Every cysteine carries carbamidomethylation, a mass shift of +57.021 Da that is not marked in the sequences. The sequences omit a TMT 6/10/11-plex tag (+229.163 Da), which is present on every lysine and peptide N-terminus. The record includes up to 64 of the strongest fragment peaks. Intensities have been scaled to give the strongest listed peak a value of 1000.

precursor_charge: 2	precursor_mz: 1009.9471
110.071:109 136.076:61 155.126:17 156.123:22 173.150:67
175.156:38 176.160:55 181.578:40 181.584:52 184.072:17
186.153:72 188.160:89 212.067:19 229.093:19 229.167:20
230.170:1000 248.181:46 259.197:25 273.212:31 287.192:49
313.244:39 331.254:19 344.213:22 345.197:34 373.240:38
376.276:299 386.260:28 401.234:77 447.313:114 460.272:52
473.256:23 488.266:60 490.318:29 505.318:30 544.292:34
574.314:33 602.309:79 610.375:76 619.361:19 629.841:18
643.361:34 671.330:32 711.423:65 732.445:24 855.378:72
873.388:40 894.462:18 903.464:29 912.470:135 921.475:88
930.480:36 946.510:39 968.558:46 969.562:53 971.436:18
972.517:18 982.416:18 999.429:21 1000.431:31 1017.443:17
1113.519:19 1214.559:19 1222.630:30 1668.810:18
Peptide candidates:
1. GNSNS[Phospho]S[Phospho]DGSITYAK	55%
2. GNSNS[Phospho]SDGS[Phospho]ITYAK	20%
3. GNSNSS[Phospho]DGS[Phospho]ITYAK	15%
Species: Plasmodium falciparum; Observed mass: 2017.880 Da
Peak labels under the best match: 376.276 = y1, 447.313 = y2, 610.375 = y3, 711.423 = y4, 968.558 = y7, 287.192 = b1, 401.234 = b2, 488.266 = b3, 602.309 = b4, 671.330 = b5-H3PO4, 259.197 = a1, 373.240 = a2, 460.272 = a3, 574.314 = a4, 136.076 = imm Y, 230.170 = whole tag, 969.562 = y7 M+1

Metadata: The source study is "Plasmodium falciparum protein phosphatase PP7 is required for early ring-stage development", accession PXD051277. Taxonomy: Plasmodium falciparum 3D7. Sample details: strain: 3D7 DiCre PP7-HA:loxP; material: schizonts (saponin-lysed parasite pellet); medium: RPMI 1640 with Albumax II in human erythrocytes; extract: SMOAC phosphopeptide enrichment, basic reversed-phase fractionation; tmt channels: vehicle (DMSO) vs rapamycin-induced PP7 disruption, 5 each; fraction: fraction 4. Protease used: trypsin. Setup: Orbitrap Eclipse, HCD.